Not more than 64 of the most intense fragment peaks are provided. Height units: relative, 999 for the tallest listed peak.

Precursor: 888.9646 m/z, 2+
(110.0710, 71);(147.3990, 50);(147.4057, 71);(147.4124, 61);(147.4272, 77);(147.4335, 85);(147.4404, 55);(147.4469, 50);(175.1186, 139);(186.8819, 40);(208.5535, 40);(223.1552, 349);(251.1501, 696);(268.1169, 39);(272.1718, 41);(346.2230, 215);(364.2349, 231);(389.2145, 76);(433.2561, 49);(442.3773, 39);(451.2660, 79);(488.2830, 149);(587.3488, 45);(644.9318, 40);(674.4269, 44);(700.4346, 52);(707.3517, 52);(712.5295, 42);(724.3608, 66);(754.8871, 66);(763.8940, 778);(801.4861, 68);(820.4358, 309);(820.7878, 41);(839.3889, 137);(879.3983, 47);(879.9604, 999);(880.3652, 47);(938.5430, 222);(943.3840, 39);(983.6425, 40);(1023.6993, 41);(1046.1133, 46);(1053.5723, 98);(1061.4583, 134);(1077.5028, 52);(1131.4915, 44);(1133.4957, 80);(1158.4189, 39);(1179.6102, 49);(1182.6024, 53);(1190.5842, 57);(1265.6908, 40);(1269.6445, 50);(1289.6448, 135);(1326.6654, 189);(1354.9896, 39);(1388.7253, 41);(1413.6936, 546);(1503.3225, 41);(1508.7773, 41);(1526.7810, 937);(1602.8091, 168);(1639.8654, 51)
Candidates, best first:
1) HIISGSEDHTLVVVDR | firm
Elemental formula: C76H125N23O26
Calculated monoisotopic mass: 1775.9166 Da
Measured neutral mass: 1775.915 Da
Residues the ladder does not order: V14-D15
Fragment assignments: parent-H2O²⁺ 879.9604, y14 1526.7810, y14²⁺ 763.8940, b2 251.1501, y13 1413.6936, a2 223.1552, y15²⁺ 820.4358, b3 364.2349, y8 938.5430, b3-H2O 346.2230, y12 1326.6654, b15 1602.8091, y4 488.2830, y1 175.1186, b8 839.3889, b12 1289.6448, y9 1053.5723, b4 451.2660, y3 389.2145, imm H 110.0710, y7 801.4861, b7 724.3608, y14-H2O²⁺ 754.8871, b11 1190.5842, y10 1182.6024, b10 1077.5028, y6 700.4346, y13²⁺ 707.3517, y15 1639.8654, y11 1269.6445, b4-H2O 433.2561, y5 587.3488, b13 1388.7253, y14-H2O 1508.7773

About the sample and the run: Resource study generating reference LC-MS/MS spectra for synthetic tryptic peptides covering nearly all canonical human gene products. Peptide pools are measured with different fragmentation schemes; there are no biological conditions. Recorded for this sample: run type: standard. The experiment used HCD for fragmentation. Sample: chemically synthesised peptides.